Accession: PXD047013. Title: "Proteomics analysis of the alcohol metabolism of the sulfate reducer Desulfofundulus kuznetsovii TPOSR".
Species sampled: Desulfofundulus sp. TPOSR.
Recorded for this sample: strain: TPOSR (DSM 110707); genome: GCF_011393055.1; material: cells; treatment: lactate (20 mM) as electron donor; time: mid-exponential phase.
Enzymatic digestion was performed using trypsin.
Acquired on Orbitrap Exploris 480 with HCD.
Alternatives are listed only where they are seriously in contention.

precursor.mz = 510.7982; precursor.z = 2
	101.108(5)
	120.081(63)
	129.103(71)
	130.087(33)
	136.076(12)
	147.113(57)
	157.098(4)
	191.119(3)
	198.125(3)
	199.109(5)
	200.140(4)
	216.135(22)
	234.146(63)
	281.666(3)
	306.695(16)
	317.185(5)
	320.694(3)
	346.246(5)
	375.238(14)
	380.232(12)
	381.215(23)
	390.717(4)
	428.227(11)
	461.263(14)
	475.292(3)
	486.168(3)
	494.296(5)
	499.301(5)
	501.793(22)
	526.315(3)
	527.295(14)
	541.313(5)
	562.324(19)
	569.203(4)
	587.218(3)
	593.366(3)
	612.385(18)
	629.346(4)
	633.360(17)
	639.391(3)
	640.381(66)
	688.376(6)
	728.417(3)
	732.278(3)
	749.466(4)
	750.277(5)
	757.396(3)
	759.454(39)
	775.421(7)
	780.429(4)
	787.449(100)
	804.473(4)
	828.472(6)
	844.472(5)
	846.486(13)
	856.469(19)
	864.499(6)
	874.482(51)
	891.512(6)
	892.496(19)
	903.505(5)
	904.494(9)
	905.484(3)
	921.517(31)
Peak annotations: y1+ (147.113), y2+ (234.146), y3+ (381.215), y4+ (494.296), y5+ (593.366), y6+ (749.466), y6++ (375.238), y7+ (864.499), y8+ (921.517), y8++ (461.263), b2+ (157.098), b4+ (428.227), b5+ (527.295), b6+ (640.381), b6++ (320.694), b7+ (787.449), b8+ (874.482), y1-NH3+ (130.087), y2-H2O+ (216.135), y7-H2O+ (846.486), y8-H2O+ (903.505), y8-NH3+ (904.494), b8-H2O+ (856.469), a2+ (129.103), a5+ (499.301), a6+ (612.385), a7+ (759.454), parent-H2O++ (501.793), imm K (101.108), imm F (120.081)
Interpretation: VGDRVLFSK
Match confidence: 99%
Lower-ranked matches: none close
Mods: none | Monoisotopic mass: 1019.5764 Da | Bond coverage: 8 of 8 | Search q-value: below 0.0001